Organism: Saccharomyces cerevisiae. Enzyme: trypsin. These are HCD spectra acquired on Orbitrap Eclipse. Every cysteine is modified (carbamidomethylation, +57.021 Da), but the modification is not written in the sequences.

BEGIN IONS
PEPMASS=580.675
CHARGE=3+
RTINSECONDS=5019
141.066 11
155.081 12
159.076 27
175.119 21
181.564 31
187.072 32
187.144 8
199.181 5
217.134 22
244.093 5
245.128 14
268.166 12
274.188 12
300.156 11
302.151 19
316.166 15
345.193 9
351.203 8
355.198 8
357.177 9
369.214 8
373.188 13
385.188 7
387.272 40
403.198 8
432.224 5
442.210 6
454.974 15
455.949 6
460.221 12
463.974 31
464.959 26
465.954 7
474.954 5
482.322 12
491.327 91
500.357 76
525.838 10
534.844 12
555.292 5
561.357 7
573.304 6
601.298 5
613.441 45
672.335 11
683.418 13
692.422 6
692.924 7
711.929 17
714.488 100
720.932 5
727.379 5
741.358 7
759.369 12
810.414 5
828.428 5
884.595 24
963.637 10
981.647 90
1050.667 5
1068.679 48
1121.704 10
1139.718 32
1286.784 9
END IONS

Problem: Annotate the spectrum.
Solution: 155.081 is GP internal, 159.076 is a2, 175.119 is y1, 187.072 is b2, 217.134 is PF-CO internal, 245.128 is PF internal, 268.166 is PK[+42.0106] internal, 274.188 is y2, 300.156 is b3, 302.151 is GPF internal, 316.166 is PFA internal, 351.203 is PK[+42.0106]T-H2O internal, 355.198 is SPK[+42.0106] internal, 357.177 is b4, 369.214 is PK[+42.0106]T internal, 373.188 is GPFA internal, 387.272 is y3, 403.198 is PFAS internal, 482.322 is y8-H2O²⁺, 491.327 is y8²⁺, 500.357 is y4, 525.838 is y9-H2O²⁺, 534.844 is y9²⁺, 561.357 is y10-H2O²⁺, 573.304 is a6, 601.298 is b6, 613.441 is y5, 672.335 is b7, 683.418 is y12-H2O²⁺, 692.422 is y12²⁺, 692.924 is y12²⁺ iso1, 711.929 is y13-H2O²⁺, 714.488 is y6, 720.932 is y13²⁺, 741.358 is b8-H2O, 759.369 is b8, 884.595 is y7, 963.637 is y8-H2O, 981.647 is y8, 1050.667 is y9-H2O, 1068.679 is y9, 1121.704 is y10-H2O, 1139.718 is y10, 1286.784 is y11

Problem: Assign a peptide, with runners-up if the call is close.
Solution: GEIGPFASPK[+42.0106]TIILVR, probability 0.99

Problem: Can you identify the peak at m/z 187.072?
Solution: Ion b2 is the peak at m/z 187.072: the first 2 residues (GE), charge 1+.

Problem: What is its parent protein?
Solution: Acetyl-coenzyme A synthetase 2 (ACS2, P52910), residues 613 to 628.

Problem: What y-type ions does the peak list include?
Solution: y1, y2, y3, y4, y5, y6, y7, y8, y9, y10, y11, y12 and y13.

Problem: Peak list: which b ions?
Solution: b2, b3, b4, b6, b7 and b8.